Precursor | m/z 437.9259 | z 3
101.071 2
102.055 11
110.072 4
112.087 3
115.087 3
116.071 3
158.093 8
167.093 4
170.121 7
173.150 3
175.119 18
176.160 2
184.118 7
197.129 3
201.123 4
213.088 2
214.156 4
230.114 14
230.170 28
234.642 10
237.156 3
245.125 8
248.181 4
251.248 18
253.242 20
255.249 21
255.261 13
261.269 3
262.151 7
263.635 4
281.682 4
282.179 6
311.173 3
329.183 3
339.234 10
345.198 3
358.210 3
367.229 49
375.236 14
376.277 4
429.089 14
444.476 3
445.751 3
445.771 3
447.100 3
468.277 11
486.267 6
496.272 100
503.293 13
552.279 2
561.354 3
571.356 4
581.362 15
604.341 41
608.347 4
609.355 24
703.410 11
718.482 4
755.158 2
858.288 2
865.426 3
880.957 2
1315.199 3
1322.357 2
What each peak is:
b2: 496.272
b1: 367.229
y5: 604.341
whole tag: 230.170
b3: 609.355
y1: 175.119
a3: 581.362
int. TQ: 230.114
y3: 375.236
y4: 503.293
Imm-E: 102.055
y6: 703.410
a2: 468.277
a1: 339.234
y2-NH3: 245.125
y1-NH3: 158.093
y2: 262.151
b1++: 184.118
y4-NH3: 486.267
Imm-H: 110.072
int. VT: 201.123
y3-NH3: 358.210
int. VTQ: 329.183
int. VTQ-H2O: 311.173
Imm-R-NH3: 112.087
Imm-Q: 101.071
Plausible peptides:
1. (tmt)-HELVTQLSR, 0.99
PTMs: a TMT 6/10/11-plex tag on the N-terminus
Calculated mass: 1310.7509 Da
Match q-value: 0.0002
Measured neutral mass: 1310.756 Da
Order not shown by the fragments: none

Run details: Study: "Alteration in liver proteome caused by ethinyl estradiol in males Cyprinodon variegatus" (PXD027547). Sample from Cyprinodon variegatus. Sample conditions: run type: fraction series; material: liver; sex: male; TMT mix: 5 ethinyl estradiol 100 ng/L pools and 5 solvent control (DMSO) pools; time: 7 days exposure. Enzyme: trypsin. Measurements were performed with LTQ Orbitrap Elite as the instrument.